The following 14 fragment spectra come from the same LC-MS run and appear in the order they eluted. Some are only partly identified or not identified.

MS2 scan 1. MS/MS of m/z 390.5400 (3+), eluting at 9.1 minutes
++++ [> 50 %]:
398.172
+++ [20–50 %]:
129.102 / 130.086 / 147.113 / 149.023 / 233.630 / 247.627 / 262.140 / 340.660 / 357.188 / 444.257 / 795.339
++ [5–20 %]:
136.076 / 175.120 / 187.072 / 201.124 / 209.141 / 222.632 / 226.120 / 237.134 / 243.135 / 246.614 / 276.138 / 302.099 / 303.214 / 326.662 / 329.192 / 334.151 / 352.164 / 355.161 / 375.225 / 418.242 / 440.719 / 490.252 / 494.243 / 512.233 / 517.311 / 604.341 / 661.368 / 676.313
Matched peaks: y1 (147.113) | y2 (303.214) | y3 (418.242) | y4 (517.311) | y5 (604.341) | y6 (661.368) | b2 (237.134) | y1-H2O (129.102) | y1-NH3 (130.086) | b3-NH3 (334.151) | b5-NH3^2 (246.614) | a2 (209.141)
Leading candidate: HVNASGSVDRK
Match probability: 0.99
Modifications: none; Formula: C47H80N18O17; Theoretical neutral mass: 1168.5949 Da; Precursor error: +2.8 ppm

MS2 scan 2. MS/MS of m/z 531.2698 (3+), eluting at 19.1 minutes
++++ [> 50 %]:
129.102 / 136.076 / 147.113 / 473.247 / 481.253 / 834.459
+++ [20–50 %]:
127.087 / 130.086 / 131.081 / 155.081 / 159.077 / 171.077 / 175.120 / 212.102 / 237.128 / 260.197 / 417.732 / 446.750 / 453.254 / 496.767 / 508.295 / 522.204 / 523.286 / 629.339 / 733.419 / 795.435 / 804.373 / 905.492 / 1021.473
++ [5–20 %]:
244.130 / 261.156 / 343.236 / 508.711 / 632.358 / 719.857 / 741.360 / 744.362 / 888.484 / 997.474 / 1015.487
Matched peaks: y1 (147.113) | y3 (261.156) | y3^2 (131.081) | b4 (508.295) | y1-H2O (129.102) | y1-NH3 (130.086) | y3-NH3 (244.130) | y8-H2O (804.373) | a3 (343.236) | Imm-Y (136.076)
Leading candidate: KLEHYVQQM(ox)SAGGK
Match probability: 0.60

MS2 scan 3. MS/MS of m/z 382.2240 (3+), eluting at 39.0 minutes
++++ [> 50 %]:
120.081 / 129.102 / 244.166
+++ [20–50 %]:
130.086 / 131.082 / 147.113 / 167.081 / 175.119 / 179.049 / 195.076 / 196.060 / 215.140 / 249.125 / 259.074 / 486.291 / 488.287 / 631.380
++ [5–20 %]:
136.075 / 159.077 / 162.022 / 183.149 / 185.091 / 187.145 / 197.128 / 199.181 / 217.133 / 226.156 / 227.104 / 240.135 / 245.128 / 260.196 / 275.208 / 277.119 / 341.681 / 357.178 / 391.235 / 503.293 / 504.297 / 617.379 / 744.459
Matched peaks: y1 (147.113) | y2 (275.208) | y6 (631.380) | y7 (744.459) | b2 (159.077) | y1-H2O (129.102) | y1-NH3 (130.086) | a2 (131.082)
Leading candidate: SAELIGDAIKK
Match probability: 0.99
Modifications: none; Formula: C50H89N13O17; Theoretical neutral mass: 1143.6499 Da; Precursor error: +0.2 ppm

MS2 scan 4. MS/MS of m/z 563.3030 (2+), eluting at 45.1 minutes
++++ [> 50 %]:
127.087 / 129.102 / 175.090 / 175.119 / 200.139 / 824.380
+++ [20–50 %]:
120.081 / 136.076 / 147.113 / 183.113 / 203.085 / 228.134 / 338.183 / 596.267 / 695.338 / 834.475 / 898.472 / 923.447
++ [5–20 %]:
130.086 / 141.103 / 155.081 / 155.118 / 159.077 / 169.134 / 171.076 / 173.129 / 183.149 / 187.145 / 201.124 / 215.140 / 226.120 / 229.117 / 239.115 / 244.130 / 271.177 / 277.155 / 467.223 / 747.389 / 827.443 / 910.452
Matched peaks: y1 (147.113) | y7 (827.443) | y8 (898.472) | b2 (228.134) | y1-H2O (129.102) | y1-NH3 (130.086) | y8-CH4SO (834.475) | a2 (200.139) | a3 (271.177) | Imm-Y (136.076)
Leading candidate: NIAYM(ox)GTLVK
Match probability: 0.90
Modifications: oxidation on M5; Formula: C50H84N12O15S; Theoretical neutral mass: 1124.5900 Da; Precursor error: +1.3 ppm
Probable second peptide in the scan: AMVEVEEYR (2+), giving y1 (175.119) | b2 (203.085) | y2 (338.183) | y3 (467.223) | y4 (596.267) | y5 (695.338) | y6 (824.380) | y7 (923.447)

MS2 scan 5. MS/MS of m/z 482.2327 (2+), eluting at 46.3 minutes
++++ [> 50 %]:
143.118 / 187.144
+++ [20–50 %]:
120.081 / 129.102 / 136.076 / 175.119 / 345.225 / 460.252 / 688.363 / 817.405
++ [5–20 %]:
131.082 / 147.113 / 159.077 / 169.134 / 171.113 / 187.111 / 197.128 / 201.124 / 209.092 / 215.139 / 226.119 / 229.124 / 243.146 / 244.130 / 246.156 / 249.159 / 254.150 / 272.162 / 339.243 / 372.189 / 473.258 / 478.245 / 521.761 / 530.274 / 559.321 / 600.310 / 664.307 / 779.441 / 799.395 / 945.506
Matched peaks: y1 (175.119) | y5 (664.307) | y5-CH4SO (600.310) | a2 (159.077) | a3 (272.162)
Leading candidate: ADIDLNM(ox)R
Match probability: 0.70
Probable second peptide in the scan: GLTINKEEVDVAR (3+), giving b2 (171.113) | y2 (246.156) | y3 (345.225) | y4 (460.252) | y5 (559.321) | y6 (688.363) | y7 (817.405) | y8 (945.506)

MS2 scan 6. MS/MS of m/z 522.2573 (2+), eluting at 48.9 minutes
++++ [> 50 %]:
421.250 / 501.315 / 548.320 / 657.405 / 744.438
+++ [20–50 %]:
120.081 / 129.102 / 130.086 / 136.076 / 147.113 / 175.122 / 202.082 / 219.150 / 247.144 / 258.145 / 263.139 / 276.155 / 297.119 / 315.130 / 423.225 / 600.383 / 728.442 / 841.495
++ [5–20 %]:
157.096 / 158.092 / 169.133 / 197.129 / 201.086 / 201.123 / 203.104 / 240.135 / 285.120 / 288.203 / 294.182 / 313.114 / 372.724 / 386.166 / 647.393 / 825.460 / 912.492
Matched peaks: y1 (147.113) | y2 (294.182) | y1-H2O (129.102) | y1-NH3 (130.086) | a2 (201.123) | Imm-F (120.081)
Leading candidate: VEFTGESFK
Match probability: 0.90
Modifications: none; Formula: C48H70N10O16; Theoretical neutral mass: 1042.4971 Da; Precursor error: +2.8 ppm

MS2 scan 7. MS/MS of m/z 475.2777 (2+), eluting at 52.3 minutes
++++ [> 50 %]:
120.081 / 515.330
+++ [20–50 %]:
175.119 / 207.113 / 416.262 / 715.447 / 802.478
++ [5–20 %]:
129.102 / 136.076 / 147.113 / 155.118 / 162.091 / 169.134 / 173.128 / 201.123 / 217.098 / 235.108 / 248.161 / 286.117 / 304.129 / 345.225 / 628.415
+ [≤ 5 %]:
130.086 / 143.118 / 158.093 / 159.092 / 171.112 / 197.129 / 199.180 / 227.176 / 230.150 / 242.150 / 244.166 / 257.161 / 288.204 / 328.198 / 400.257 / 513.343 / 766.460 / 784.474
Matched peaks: y1 (175.119) | y3 (345.225) | y4 (416.262) | y5 (515.330) | y6 (628.415) | y7 (715.447) | y8 (802.478) | b2 (235.108) | y1-NH3 (158.093) | y2-NH3 (257.161) | y3-NH3 (328.198) | y8-H2O (784.474) | b2-H2O (217.098) | b3-H2O (304.129) | a2 (207.113) | internal-VA-CO (143.118) | internal-VA (171.112) | internal-SI-CO (173.128) | internal-SI (201.123) | internal-VAA (242.150) | Imm-F (120.081)
Leading candidate: FSSIVAAVR
Match probability: 0.99
Modifications: none; Formula: C43H72N12O12; Theoretical neutral mass: 948.5393 Da; Precursor error: +1.7 ppm

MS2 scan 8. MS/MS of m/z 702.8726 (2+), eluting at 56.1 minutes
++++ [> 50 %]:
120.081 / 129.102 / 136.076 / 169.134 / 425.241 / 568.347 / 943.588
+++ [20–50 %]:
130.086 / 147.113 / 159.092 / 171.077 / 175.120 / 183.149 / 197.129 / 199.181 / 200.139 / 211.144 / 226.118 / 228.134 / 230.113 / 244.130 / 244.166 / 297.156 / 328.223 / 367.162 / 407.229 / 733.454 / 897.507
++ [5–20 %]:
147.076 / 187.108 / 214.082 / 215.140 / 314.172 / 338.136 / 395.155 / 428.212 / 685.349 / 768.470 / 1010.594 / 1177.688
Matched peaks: y1 (147.113) | y5 (568.347) | y7 (768.470) | y8 (897.507) | y9 (1010.594) | b4 (395.155) | y1-H2O (129.102) | y1-NH3 (130.086) | b3-H2O (214.082) | a2 (147.076) | a4 (367.162) | Imm-Y (136.076)
Leading candidate: SSGYIESLPPQVK
Match probability: 0.90
Modifications: none; Formula: C63H101N15O21; Theoretical neutral mass: 1403.7296 Da; Precursor error: +0.7 ppm

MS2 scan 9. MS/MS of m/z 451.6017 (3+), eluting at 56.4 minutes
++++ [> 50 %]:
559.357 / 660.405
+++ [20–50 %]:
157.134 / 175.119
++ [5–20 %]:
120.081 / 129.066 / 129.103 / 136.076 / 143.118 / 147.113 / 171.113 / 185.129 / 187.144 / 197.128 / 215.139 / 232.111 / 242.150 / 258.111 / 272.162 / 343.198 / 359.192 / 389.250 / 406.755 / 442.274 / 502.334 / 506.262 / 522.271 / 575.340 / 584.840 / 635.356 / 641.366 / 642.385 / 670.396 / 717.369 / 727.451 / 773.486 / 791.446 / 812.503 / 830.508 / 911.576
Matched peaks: y1 (147.113) | y7 (812.503) | y7^2 (406.755) | y8 (911.576) | y11^2 (584.840) | b2 (185.129) | b3 (242.150) | b11^2 (575.340) | y1-H2O (129.103) | a2 (157.134)
Leading candidate: AIGAEVELRPLGK
Match probability: 0.70
Could also be: ALGAEVELRPLGK, probability 0.30

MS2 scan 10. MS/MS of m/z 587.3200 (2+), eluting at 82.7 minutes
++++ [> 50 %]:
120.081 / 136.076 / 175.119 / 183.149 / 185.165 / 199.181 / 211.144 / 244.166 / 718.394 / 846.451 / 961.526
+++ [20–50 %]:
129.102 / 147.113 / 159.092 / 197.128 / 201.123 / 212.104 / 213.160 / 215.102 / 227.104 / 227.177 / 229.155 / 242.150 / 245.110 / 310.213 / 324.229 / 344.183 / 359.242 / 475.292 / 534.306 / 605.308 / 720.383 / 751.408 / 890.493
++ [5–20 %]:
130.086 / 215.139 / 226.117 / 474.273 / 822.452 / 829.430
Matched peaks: y1 (175.119) | y3 (359.242) | y4 (474.273) | y5 (605.308) | y6 (718.394) | y7 (846.451) | b2 (215.102) | y7-NH3 (829.430)
Leading candidate: VDIQIMDALR
Match probability: 0.99
Modifications: none; Formula: C50H88N14O16S; Theoretical neutral mass: 1172.6223 Da; Precursor error: +2.6 ppm

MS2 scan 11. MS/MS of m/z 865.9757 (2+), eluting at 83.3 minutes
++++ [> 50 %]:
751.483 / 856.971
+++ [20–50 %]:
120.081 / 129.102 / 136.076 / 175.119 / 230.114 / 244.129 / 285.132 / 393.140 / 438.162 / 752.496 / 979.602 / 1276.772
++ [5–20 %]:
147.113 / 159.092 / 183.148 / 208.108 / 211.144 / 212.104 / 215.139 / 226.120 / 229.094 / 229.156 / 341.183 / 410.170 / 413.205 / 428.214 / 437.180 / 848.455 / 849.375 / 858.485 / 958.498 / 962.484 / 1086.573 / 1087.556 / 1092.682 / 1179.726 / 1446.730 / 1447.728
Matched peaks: y1 (175.119) | y7 (751.483) | y9 (979.602) | y10 (1092.682) | y11 (1179.726) | y12 (1276.772) | b2 (226.120) | b2-H2O (208.108) | b4-H2O (437.180) | b4-NH3 (438.162) | b8-H2O (849.375) | prec-H2O^2 (856.971) | internal-LP-CO (183.148) | internal-LP (211.144) | internal-NP (212.104) | internal-PSLD (413.205)
Leading candidate: QPDNPSLDLPPVVLAR
Match probability: 0.90
Modifications: none; Formula: C77H127N21O24; Theoretical neutral mass: 1729.9363 Da; Precursor error: +0.3 ppm; Protein: Cys-Gly metallodipeptidase (DUG1, A0ABP0CGV8)

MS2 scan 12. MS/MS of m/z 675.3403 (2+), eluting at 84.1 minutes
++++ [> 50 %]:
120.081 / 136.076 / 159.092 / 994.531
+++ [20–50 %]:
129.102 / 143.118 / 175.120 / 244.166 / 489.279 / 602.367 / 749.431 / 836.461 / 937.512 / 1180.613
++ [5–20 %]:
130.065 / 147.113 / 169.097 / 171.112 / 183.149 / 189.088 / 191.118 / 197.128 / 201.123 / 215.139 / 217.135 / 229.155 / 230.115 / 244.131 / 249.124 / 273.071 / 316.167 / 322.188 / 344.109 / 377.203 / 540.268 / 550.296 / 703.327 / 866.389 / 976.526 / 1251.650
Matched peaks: y1 (147.113) | y2 (244.166) | y1-H2O (129.102) | Imm-F (120.081) | Imm-W (159.092)
Leading candidate: AGLTSVEFWDPK
Match probability: 0.60
Could also be: KEDMEALVASTR, probability 0.10

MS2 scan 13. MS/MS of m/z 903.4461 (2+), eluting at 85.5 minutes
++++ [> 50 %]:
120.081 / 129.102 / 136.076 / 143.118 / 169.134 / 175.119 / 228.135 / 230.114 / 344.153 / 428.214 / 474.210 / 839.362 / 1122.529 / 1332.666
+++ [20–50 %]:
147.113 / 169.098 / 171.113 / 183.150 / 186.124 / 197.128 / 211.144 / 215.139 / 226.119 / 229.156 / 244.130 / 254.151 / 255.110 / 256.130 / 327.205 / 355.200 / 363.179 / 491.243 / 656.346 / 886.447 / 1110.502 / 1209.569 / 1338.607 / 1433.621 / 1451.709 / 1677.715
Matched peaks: y1 (147.113) | y4 (491.243) | y9 (1110.502) | y10 (1209.569) | y11 (1338.607) | y12 (1451.709) | b3 (256.130) | b4 (355.200) | y1-H2O (129.102) | a3 (228.135) | a4 (327.205) | internal-GPV (254.151) | Imm-F (120.081)
Leading candidate: TGPVIEVFDIEDSQEK
Match probability: 0.90
Modifications: none; Formula: C79H124N18O30; Theoretical neutral mass: 1804.8731 Da; Precursor error: +2.5 ppm

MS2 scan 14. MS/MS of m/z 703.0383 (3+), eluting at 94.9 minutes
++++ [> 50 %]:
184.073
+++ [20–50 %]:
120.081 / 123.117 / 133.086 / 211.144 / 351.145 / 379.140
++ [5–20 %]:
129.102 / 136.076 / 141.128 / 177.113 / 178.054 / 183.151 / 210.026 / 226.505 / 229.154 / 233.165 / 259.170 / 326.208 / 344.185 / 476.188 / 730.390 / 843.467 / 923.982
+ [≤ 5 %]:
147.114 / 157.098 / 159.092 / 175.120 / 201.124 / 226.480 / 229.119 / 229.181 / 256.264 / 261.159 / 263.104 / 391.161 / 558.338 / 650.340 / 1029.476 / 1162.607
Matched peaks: y1 (175.120) | y5 (558.338) | y7 (730.390) | y8 (843.467) | y11 (1162.607) | y12^2 (650.340) | y17^2 (923.982) | b2 (261.159) | a2 (233.165) | Imm-F (120.081) | Imm-Y (136.076)
Leading candidate: IFAEYLAHGYVIGDAALQR
Match probability: 0.90
Modifications: none; Formula: C98H147N25O27; Theoretical neutral mass: 2106.0898 Da; Precursor error: +1.5 ppm; Protein: Protein vip1 (vip1, A0ABP0D157)

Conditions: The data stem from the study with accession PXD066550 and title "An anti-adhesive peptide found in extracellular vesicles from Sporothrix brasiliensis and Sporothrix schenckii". Species of origin: Sporothrix sp. The peptides come from proteins digested with trypsin. How were the spectra acquired? On Orbitrap Exploris 480, using HCD.